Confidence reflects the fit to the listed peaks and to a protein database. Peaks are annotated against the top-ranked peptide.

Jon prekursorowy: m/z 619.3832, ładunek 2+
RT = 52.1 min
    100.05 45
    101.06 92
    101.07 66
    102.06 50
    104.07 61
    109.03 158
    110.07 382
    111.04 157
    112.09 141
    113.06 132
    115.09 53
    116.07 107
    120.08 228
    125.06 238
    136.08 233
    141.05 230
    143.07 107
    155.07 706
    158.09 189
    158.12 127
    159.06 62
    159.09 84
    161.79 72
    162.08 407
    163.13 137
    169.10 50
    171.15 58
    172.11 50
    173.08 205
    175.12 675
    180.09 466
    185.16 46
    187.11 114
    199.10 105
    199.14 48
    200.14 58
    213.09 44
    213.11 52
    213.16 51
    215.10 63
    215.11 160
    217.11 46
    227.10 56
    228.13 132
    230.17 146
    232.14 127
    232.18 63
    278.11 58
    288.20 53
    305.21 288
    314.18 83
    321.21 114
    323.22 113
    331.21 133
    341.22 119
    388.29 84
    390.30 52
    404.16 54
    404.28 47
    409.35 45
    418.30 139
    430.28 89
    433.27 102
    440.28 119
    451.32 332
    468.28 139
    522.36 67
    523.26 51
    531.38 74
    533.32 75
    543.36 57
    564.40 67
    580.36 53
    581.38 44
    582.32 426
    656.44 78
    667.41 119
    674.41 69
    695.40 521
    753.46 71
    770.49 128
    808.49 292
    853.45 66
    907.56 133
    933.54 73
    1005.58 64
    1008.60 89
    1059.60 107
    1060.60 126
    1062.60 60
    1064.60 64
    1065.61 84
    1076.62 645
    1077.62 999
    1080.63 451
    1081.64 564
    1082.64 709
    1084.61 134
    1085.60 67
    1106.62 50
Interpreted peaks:
175.12 y1 +R
232.14 y2 +G
331.21 y3 +V
430.28 y4 +V
543.36 y5 +I
656.44 y6 +L
770.49 y7 +N
468.28 b1 +(+304.21)-Y
582.32 b2 +N
695.40 b3 +L
808.49 b4 +I
907.56 b5 +V
158.09 y1-NH3
215.11 y2-NH3
314.18 y3-NH3
753.46 y7-NH3
440.28 a1
667.41 a3
341.22 NLI internal
112.09 imm R-NH3
136.08 imm Y
305.21 whole tag
Candidates, best first:
1. (+304.21)-YNLIVVGR - very strong
Formula: C51[13C]7H97N13[15N]2O14; Theoretical neutral mass: 1236.7515 Da; Precursor error: +0.3 ppm; Intensity explained: 27%; Bond coverage: 7 of 7; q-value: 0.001; Source protein: DNA damage-binding protein 2 (DDB2, Q92466); Protein positions: 348-355; Order taken from the database: none

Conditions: Sample: Homo sapiens. PC3 cells treated with gemfibrozil or DMSO, heat-challenged at several temperatures, soluble proteins digested, TMT16 labelled and pooled per temperature, fractionated offline, analysed on a Q Exactive. Sample details: strain: PC3; fraction: 17. Peptides were produced with trypsin as the protease. The spectra come from Q Exactive, and fragmentation was by HCD.